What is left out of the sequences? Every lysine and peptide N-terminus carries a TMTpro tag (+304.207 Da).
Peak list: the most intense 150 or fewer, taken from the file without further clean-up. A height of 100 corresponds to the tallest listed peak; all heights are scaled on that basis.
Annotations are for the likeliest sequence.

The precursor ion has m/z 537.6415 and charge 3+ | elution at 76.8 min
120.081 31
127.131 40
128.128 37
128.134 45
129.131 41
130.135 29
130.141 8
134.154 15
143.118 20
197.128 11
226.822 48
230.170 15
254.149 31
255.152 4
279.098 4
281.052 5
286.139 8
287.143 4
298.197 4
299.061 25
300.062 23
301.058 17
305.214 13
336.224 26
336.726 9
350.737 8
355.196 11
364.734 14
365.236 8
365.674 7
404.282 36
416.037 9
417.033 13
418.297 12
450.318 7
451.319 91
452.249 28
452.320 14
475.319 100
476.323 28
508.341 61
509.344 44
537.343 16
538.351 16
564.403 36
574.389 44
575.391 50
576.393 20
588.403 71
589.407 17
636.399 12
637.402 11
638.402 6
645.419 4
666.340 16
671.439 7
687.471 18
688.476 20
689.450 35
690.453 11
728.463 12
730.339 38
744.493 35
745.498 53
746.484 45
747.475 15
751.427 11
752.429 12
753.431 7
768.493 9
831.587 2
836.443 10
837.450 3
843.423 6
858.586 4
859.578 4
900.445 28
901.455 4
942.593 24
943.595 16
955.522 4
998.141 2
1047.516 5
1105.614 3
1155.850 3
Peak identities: 451.319 y1 +K, 564.403 y2 +I, 768.493 y4 +GF, 452.249 b1 +M[Oxidation], 730.339 b3 +YD, 843.423 b4 +L, 900.445 b5 +G, 1047.516 b6 +F, 666.340 b3-CH4SO, 836.443 b5-CH4SO, 286.139 internal-DLG, 120.081 Imm-F, 305.214 cleaved tag, 127.131 reporter ion, 128.128 reporter ion, 128.134 reporter ion, 129.131 reporter ion, 130.135 reporter ion, 130.141 reporter ion, 134.154 reporter ion, 452.320 y1 isotope, 837.450 b5-CH4SO isotope, 901.455 b5 isotope
Putative peptide: M[Oxidation]YDLGFIK 99%
Modified residues: oxidation on M1; Chemical formula: C63[13C]14H121N11[15N]4O19S; Calculated mass: 1609.9035 Da; Matched intensity: 31%; Bonds covered: 6 of 7; Observed mass: 1609.903 Da; Residues the ladder does not order: Y2-D3

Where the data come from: Enzyme: trypsin. The measurements were made on Orbitrap Fusion Lumos.